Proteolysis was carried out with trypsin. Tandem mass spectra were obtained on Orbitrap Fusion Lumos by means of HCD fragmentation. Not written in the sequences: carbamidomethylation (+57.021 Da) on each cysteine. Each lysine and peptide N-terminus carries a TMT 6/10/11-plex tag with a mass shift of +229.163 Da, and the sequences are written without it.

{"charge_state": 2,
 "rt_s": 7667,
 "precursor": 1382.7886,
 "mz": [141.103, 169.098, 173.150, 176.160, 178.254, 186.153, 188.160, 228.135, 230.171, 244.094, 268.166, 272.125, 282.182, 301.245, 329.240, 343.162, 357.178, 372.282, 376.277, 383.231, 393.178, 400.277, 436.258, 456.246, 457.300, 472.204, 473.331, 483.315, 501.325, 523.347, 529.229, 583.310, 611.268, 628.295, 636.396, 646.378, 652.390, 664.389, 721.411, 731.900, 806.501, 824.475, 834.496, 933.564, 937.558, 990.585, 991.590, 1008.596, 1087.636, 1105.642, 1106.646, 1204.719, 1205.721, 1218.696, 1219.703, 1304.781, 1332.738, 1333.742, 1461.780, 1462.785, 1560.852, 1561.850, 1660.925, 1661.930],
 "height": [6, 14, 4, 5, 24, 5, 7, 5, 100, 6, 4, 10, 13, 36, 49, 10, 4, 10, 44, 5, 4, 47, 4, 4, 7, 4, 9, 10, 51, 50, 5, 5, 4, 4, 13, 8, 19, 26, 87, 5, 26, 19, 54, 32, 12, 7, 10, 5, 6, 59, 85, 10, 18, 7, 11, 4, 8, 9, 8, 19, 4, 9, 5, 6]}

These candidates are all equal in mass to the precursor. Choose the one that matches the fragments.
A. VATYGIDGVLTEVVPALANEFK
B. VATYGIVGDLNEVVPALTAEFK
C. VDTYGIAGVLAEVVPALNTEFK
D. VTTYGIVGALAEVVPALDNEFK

B fits best.

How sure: 0.99
Explained peaks: y1 (376.277); y2 (523.347); y3 (652.390); y5 (824.475); y6 (937.558); y7 (1008.596); y8 (1105.642); y9 (1204.719); b1 (329.240); b2 (400.277); b3 (501.325); b4 (664.389); b5 (721.411); b6 (834.496); b7 (933.564); b8 (990.585); b10 (1218.696); b11 (1332.738); b12 (1461.780); b13 (1560.852); y8-H2O (1087.636); b3-H2O (483.315); b4-H2O (646.378); a1 (301.245); a2 (372.282); a3 (473.331); a4 (636.396); a6 (806.501); int PA-CO (141.103); int PA (169.098); int LN (228.135); int NE (244.094); int VPA (268.166); int VGD (272.125); int PAL (282.182); int DLN (343.162); int LNE (357.178); int PALT (383.231); int ATYG (393.178); int LNEV (456.246); int DLNE (472.204); int PALTAE (583.310); whole tag (230.171); b11 M+1 (1333.742)